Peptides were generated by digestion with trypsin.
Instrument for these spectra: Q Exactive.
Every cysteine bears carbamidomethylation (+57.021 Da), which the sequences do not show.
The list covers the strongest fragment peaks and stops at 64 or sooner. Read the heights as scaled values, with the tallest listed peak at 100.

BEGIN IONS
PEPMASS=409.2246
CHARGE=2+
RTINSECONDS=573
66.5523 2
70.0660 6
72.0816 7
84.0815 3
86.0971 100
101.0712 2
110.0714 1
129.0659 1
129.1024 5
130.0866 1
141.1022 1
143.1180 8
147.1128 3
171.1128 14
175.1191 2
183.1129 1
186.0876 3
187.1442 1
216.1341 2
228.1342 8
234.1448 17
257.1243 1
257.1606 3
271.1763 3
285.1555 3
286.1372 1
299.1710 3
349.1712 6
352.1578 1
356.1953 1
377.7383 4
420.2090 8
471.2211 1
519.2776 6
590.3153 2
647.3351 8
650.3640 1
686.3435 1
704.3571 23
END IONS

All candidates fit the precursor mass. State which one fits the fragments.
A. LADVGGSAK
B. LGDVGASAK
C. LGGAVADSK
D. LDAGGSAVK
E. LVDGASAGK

Choice C, LGGAVADSK.

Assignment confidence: firm
Fragment assignments:
72.0816  imm. V
84.0815  imm. K-NH3
86.0971  imm. L/I
101.0712  internal GA-CO
129.0659  internal GA
129.1024  y1-H2O+
130.0866  y1-NH3+
143.1180  a2+
147.1128  y1+
171.1128  b2+
186.0876  internal GGA
216.1341  y2-H2O+
228.1342  b3+
234.1448  y2+
271.1763  a4+
285.1555  internal GGAV
286.1372  internal VAD
299.1710  b4+
349.1712  y3+
420.2090  y4+
519.2776  y5+
590.3153  y6+
647.3351  y7+
686.3435  y8-H2O+
704.3571  y8+